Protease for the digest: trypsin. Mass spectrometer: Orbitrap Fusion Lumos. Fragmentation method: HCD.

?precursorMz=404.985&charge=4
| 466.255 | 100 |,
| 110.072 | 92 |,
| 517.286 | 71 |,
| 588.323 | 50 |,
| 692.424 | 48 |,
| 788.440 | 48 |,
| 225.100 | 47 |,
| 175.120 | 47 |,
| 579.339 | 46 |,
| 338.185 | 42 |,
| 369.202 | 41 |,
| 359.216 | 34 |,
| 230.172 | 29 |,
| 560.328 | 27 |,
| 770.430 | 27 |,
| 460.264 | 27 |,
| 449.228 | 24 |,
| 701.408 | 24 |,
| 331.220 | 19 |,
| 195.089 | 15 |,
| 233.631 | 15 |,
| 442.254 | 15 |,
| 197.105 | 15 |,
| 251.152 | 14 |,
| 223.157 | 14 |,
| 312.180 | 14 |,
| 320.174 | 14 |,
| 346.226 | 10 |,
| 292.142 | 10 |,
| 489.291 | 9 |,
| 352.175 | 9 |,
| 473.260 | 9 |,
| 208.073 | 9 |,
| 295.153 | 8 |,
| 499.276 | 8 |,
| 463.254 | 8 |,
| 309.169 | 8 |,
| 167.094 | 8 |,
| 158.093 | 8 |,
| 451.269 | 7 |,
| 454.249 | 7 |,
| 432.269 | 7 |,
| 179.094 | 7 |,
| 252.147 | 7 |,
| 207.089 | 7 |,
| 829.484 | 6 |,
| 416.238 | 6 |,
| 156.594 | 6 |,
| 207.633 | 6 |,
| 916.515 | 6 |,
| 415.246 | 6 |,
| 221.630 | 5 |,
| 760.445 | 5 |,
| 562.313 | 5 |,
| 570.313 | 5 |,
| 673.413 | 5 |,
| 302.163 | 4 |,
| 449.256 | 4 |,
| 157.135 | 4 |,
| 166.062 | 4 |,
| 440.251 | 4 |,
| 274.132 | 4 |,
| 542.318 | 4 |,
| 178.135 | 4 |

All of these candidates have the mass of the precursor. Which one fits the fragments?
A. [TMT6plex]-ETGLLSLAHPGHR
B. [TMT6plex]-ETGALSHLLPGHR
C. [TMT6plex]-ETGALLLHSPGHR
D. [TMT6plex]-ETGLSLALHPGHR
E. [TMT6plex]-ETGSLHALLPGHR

Answer: B

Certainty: 99%
What each peak is:
| m/z | ion |
|---|---|
| 110.072 | imm H |
| 156.594 | y2^2 |
| 158.093 | y1-NH3 |
| 167.094 | int(GH-CO) |
| 175.120 | y1 |
| 195.089 | int(GH) |
| 197.105 | int(SH-CO) |
| 207.089 | int(SH-H2O) |
| 223.157 | int(HL-CO) |
| 225.100 | int(SH) |
| 230.172 | tag ion |
| 233.631 | y4^2 |
| 251.152 | int(HL) |
| 292.142 | int(PGH) |
| 295.153 | y2-NH3 |
| 312.180 | y2 |
| 320.174 | int(LSH-H2O) |
| 331.220 | a1 |
| 338.185 | int(LSH) |
| 352.175 | y3-NH3 |
| 359.216 | b1 |
| 369.202 | y3 |
| 415.246 | y7^2 |
| 432.269 | a2 |
| 442.254 | b2-H2O |
| 449.228 | y4-NH3 |
| 451.269 | int(LSHL) |
| 454.249 | b7-H2O^2 |
| 460.264 | b2 |
| 463.254 | b7^2 |
| 466.255 | y4 |
| 489.291 | a3 |
| 499.276 | b3-H2O |
| 517.286 | b3 |
| 560.328 | a4 |
| 562.313 | y5-NH3 |
| 570.313 | b4-H2O |
| 579.339 | y5 |
| 588.323 | b4 |
| 673.413 | a5 |
| 692.424 | y6 |
| 701.408 | b5 |
| 760.445 | a6 |
| 770.430 | b6-H2O |
| 788.440 | b6 |
| 829.484 | y7 |
| 916.515 | y8 |